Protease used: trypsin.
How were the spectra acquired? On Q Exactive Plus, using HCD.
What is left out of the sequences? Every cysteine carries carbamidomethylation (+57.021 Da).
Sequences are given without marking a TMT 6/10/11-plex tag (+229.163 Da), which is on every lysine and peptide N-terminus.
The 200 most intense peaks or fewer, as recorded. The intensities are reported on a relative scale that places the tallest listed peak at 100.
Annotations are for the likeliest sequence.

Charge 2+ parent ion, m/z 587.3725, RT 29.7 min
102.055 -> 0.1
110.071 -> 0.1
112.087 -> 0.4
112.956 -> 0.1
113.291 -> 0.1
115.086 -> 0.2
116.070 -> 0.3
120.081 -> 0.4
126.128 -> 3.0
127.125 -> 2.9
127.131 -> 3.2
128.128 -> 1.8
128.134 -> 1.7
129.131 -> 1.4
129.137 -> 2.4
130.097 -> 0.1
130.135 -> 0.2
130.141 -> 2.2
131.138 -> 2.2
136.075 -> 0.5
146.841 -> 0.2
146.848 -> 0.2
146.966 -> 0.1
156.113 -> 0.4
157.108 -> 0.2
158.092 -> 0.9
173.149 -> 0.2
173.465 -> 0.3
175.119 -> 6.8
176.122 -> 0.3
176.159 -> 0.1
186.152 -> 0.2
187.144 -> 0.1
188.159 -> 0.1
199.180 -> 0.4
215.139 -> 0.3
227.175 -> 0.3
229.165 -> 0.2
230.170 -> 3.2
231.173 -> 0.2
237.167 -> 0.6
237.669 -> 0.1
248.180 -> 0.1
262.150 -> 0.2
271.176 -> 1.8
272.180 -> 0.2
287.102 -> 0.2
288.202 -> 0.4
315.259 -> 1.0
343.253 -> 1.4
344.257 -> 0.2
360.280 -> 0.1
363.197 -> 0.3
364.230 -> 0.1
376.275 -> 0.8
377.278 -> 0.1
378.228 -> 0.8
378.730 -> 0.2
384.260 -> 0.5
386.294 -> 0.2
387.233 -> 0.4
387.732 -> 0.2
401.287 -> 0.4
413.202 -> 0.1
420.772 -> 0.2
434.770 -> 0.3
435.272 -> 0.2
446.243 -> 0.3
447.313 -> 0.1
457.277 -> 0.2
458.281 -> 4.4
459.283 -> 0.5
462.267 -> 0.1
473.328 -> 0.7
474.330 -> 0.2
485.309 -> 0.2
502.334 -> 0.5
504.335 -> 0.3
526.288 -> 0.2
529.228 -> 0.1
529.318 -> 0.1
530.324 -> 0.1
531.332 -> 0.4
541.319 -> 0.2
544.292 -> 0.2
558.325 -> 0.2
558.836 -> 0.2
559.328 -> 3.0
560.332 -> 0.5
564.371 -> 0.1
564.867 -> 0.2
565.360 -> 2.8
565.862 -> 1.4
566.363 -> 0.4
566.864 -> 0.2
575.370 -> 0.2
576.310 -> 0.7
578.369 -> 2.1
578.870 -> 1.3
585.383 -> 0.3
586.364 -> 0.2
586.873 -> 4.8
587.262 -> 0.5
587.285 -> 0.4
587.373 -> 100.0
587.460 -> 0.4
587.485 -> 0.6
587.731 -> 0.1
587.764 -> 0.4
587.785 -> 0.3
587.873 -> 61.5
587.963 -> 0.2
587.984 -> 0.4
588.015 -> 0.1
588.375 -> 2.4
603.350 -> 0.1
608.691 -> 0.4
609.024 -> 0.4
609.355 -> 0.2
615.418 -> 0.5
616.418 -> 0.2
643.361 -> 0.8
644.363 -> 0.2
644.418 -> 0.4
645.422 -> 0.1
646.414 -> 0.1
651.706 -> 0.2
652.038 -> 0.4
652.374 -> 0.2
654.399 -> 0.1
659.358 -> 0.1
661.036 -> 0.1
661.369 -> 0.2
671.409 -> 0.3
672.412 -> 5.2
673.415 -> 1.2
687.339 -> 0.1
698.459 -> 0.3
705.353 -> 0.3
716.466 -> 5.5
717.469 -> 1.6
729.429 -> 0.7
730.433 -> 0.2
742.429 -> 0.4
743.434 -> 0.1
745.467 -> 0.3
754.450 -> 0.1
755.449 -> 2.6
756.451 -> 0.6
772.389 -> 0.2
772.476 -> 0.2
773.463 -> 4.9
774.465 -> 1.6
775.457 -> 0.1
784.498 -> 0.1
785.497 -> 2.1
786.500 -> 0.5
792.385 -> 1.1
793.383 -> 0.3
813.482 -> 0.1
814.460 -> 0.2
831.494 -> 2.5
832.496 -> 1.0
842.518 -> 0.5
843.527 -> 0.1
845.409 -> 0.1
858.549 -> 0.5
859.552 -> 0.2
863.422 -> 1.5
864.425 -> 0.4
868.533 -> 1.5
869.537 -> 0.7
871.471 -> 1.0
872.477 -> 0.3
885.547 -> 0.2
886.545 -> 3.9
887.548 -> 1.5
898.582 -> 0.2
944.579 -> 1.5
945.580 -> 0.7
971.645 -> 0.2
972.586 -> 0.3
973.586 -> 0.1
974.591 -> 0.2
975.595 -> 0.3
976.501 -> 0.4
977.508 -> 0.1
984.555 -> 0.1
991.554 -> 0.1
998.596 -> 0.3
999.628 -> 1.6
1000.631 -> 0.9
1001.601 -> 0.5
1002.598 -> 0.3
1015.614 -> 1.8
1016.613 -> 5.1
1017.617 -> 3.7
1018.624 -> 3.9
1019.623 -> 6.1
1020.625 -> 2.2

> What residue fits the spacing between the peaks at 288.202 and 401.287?
A gap of 113.085 fits leucine or isoleucine (L/I), residue mass 113.084.

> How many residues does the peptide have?
It contains 8 residues.

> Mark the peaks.
  175.119 y1 +R
  288.202 y2 +L
  401.287 y3 +L
  502.334 y4 +T
  615.418 y5 +L
  716.466 y6 +T
  831.494 y7 +D
  343.253 b1 +L
  458.281 b2 +D
  559.328 b3 +T
  672.412 b4 +L
  773.463 b5 +T
  886.545 b6 +L
  999.628 b7 +L
  157.108 y1-18
  158.092 y1-17
  271.176 y2-17
  384.260 y3-17
  485.309 y4-17
  698.459 y6-18
  813.482 y7-18
  814.460 y7-17
  541.319 b3-18
  654.399 b4-18
  755.449 b5-18
  868.533 b6-18
  315.259 a1
  531.332 a3
  644.418 a4
  745.467 a5
  858.549 a6
  578.369 precursor-18^2+
  587.373 precursor^2+
  187.144 internal TL-28
  199.180 internal LL-28
  215.139 internal TL
  227.175 internal LL
  112.087 Imm-R-17
  230.170 whole tag
  126.128 reporter
  127.125 reporter
  127.131 reporter
  128.128 reporter
  128.134 reporter
  129.131 reporter
  129.137 reporter
  130.135 reporter
  130.141 reporter
  131.138 reporter
  176.122 y1 isotope
  231.173 whole tag isotope
  272.180 y2-17 isotope
  344.257 b1 isotope
  459.283 b2 isotope
  560.332 b3 isotope
  578.870 precursor-18^2+ isotope
  616.418 y5 isotope
  645.422 a4 isotope
  673.415 b4 isotope
  717.469 y6 isotope
  756.451 b5-18 isotope
  774.465 b5 isotope
  832.496 y7 isotope
  859.552 a6 isotope
  869.537 b6-18 isotope
  887.548 b6 isotope
  1000.631 b7 isotope

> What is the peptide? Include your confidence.
LDTLTLLR, probability 99%
Probably co-isolated: ESIILIASENVTSR, charge 3, m/z 587.67; its peaks: y2 262.150, y3 363.197, b2 446.243, y4 462.267, y5 576.310, y6 705.353, b5 785.497, y7 792.385, y8 863.422, b6 898.582, y9 976.501